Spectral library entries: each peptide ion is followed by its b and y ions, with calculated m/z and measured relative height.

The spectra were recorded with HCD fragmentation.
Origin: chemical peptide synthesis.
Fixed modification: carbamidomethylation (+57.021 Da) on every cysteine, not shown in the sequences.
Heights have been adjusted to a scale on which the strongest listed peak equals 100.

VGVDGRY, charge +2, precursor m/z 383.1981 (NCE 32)
- 157.10 (14) "b_2";
- 182.08 (20) "y_1";
- 338.18 (3) "y_2";
- 395.20 (86) "y_3";
- 510.23 (49) "y_4";
- 609.30 (20) "y_5";
- 666.32 (100) "y_6"

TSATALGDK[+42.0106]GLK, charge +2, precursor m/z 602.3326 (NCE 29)
- 147.11 (5) "y_1";
- 189.09 (23) "b_2";
- 260.12 (11) "b_3";
- 260.20 (2) "y_2";
- 317.22 (7) "y_3";
- 361.17 (10) "b_4";
- 386.73 (5) "y_7++";
- 422.25 (3) "y_8++";
- 432.21 (8) "b_5";
- 472.77 (2) "y_9++";
- 487.32 (21) "y_4";
- 508.29 (2) "y_10++";
- 545.29 (3) "b_6";
- 602.35 (15) "y_5";
- 659.37 (100) "y_6";
- 772.46 (82) "y_7";
- 843.49 (62) "y_8";
- 944.54 (53) "y_9";
- 1015.58 (37) "y_10";
- 1102.61 (4) "y_11"

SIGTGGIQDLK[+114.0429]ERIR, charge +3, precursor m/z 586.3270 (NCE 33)
- 175.12 (2) "y_1";
- 201.12 (7) "b_2";
- 258.14 (2) "b_3";
- 288.20 (1) "y_2";
- 444.30 (1) "y_3";
- 464.79 (8) "y_6++";
- 586.32 (7) "b_7";
- 671.38 (5) "y_10++";
- 699.89 (15) "y_11++";
- 750.42 (7) "y_12++";
- 778.93 (100) "y_13++";
- 928.57 (2) "y_6"

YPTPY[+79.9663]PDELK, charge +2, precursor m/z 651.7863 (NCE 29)
- 147.11 (14) "y_1";
- 260.20 (22) "y_2";
- 261.12 (28) "b_2";
- 362.17 (28) "b_3";
- 389.24 (8) "y_3";
- 471.20 (74) "y_7++";
- 521.73 (50) "y_8++";
- 570.25 (58) "y_9++";
- 601.32 (19) "y_5";
- 702.25 (3) "b_5";
- 844.35 (7) "y_6";
- 914.33 (8) "b_7";
- 941.40 (100) "y_7";
- 1042.45 (46) "y_8";
- 1043.38 (17) "b_8";
- 1139.50 (7) "y_9";
- 1156.46 (7) "b_9"

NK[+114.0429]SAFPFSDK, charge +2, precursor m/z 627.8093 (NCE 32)
- 147.11 (6) "y_1";
- 262.14 (7) "y_2";
- 349.17 (18) "y_3";
- 357.19 (36) "b_2";
- 444.22 (11) "b_3";
- 496.24 (7) "y_4";
- 497.24 (2) "b_8++";
- 515.26 (5) "b_4";
- 570.79 (17) "y_9++";
- 593.29 (81) "y_5";
- 662.33 (10) "b_5";
- 740.36 (23) "y_6";
- 811.40 (29) "y_7";
- 898.43 (100) "y_8";
- 1108.51 (2) "b_9";
- 1140.57 (2) "y_9"

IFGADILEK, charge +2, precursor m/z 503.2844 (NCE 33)
- 147.11 (9) "y_1";
- 261.16 (10) "b_2";
- 276.16 (9) "y_2";
- 318.18 (3) "b_3";
- 389.24 (22) "y_3";
- 446.74 (5) "y_8++";
- 502.32 (12) "y_4";
- 504.25 (6) "b_5";
- 617.35 (9) "y_5";
- 688.39 (8) "y_6";
- 745.41 (100) "y_7";
- 892.48 (57) "y_8"

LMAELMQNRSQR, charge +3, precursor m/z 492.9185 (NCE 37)
- 175.12 (37) "y_1";
- 245.13 (12) "b_2";
- 303.18 (4) "y_2";
- 316.17 (2) "b_3";
- 330.68 (1) "y_5++";
- 390.21 (11) "y_3";
- 394.71 (2) "y_6++";
- 445.21 (2) "b_4";
- 460.23 (12) "y_7++";
- 516.77 (40) "y_8++";
- 581.29 (21) "y_9++";
- 616.81 (100) "y_10++";
- 682.33 (40) "y_11++";
- 1032.54 (2) "y_8"

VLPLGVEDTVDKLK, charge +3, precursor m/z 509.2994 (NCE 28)
- 147.11 (1) "y_1";
- 213.16 (12) "b_2";
- 260.20 (1) "y_2";
- 352.22 (2) "y_6++";
- 388.29 (2) "y_3";
- 503.32 (4) "y_4";
- 552.30 (11) "y_10++";
- 602.39 (2) "y_5";
- 608.84 (8) "y_11++";
- 657.37 (100) "y_12++";
- 703.43 (2) "y_6";
- 713.91 (3) "y_13++";
- 818.46 (2) "y_7";
- 947.50 (5) "y_8";
- 1103.59 (8) "y_10";
- 1216.68 (1) "y_11"

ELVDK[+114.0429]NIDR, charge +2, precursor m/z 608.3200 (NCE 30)
- 175.12 (22) "y_1";
- 243.13 (39) "b_2";
- 290.15 (20) "y_2";
- 380.21 (8) "y_5++";
- 403.23 (12) "y_3";
- 437.72 (21) "y_6++";
- 487.26 (35) "y_7++";
- 517.27 (40) "y_4";
- 543.80 (7) "y_8++";
- 699.37 (2) "b_5";
- 759.41 (32) "y_5";
- 874.44 (100) "y_6";
- 973.51 (66) "y_7"